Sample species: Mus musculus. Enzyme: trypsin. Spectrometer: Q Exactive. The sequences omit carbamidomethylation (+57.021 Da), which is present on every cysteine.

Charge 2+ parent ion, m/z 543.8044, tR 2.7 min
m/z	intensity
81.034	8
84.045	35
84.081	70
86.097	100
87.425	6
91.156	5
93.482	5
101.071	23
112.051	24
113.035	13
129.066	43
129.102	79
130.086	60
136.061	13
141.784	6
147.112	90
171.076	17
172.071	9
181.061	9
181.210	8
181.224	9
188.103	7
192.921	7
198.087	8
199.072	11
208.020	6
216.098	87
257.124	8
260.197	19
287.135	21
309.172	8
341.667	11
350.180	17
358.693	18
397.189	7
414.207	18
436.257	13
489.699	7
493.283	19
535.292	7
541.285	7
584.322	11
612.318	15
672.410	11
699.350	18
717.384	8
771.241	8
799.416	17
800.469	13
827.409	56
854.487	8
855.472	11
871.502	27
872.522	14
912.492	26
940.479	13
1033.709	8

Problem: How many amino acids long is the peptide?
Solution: Length: 9 residues.

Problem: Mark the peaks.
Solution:
m/z 147.11: y1
m/z 260.20: y2
m/z 672.41: y5
m/z 800.47: y6
m/z 871.50: y7
m/z 436.26: y7 2+
m/z 493.28: y8 2+
m/z 216.10: b2
m/z 287.14: b3
m/z 699.35: b6
m/z 350.18: b6 2+
m/z 827.41: b7
m/z 414.21: b7 2+
m/z 940.48: b8
m/z 129.10: y1-H2O
m/z 130.09: y1-NH3
m/z 854.49: y7-NH3
m/z 198.09: b2-H2O
m/z 199.07: b2-NH3
m/z 397.19: b4-H2O
m/z 341.67: b6-NH3 2+
m/z 188.10: a2
m/z 799.42: a7
m/z 912.49: a8
m/z 535.29: precursor-NH3 2+
m/z 257.12: int QQ
m/z 541.29: int QRQQ
m/z 84.05: imm Q-NH3
m/z 84.08: imm K-NH3
m/z 86.10: imm L/I
m/z 101.07: imm Q

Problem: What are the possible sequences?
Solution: {"TNAQRQQIK": "99%"}

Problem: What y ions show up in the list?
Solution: y1, y2, y5, y6, y7 and y8.